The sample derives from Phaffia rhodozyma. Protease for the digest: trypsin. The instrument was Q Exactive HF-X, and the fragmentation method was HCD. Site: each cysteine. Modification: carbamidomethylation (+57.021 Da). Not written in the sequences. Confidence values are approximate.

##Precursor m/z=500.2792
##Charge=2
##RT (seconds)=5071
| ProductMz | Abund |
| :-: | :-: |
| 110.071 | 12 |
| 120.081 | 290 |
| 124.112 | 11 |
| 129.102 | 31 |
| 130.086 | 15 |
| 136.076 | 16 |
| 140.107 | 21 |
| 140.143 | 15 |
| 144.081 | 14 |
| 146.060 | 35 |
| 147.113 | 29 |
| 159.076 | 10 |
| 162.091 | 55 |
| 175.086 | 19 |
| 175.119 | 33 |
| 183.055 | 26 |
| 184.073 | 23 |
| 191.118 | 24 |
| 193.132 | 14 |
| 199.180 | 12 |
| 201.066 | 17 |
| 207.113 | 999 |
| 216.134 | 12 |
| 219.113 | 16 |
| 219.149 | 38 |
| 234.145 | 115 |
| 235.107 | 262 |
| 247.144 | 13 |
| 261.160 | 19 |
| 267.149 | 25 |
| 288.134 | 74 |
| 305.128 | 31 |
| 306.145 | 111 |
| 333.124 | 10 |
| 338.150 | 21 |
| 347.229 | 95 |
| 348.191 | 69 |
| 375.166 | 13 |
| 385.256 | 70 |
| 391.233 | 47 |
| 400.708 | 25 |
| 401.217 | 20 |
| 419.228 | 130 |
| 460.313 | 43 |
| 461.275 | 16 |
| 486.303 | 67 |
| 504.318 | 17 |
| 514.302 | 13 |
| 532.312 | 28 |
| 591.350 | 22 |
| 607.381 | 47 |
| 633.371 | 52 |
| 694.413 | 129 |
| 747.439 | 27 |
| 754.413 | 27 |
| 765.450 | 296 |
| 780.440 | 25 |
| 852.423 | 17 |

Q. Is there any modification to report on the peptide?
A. The answer is no.

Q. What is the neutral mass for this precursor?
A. Take the m/z, subtract 1.00728, multiply what remains by 2, and you get 998.544 Da.

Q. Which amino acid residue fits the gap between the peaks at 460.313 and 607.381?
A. It works out to 147.068, which fits phenylalanine (F) (residue mass 147.068).

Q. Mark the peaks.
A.
y1 +K 147.113
y2 +S 234.145
y3 +I 347.229
y4 +L 460.313
y5 +F 607.381
y6 +S 694.413
y7 +A 765.450
b2 +SF 235.107
b3 +A 306.145
y1-H2O 129.102
y1-NH3 130.086
y2-H2O 216.134
y7-H2O 747.439
b3-H2O 288.134
b4-H2O 375.166
a2 207.113
int. AS 159.076
int. FA-CO 191.118
int. FA 219.113
int. FL 261.160
int. SFL 348.191
int. ASFL 419.228
int. SFLI 461.275
imm. F 120.081

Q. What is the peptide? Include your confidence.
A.
- SFASFLISK, probability 0.99

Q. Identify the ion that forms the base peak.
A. That's a2 at m/z 207.113, in other words the first 2 residues (SF), charge 1+, minus CO.

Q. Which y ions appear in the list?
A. y1, y2, y3, y4, y5, y6 and y7.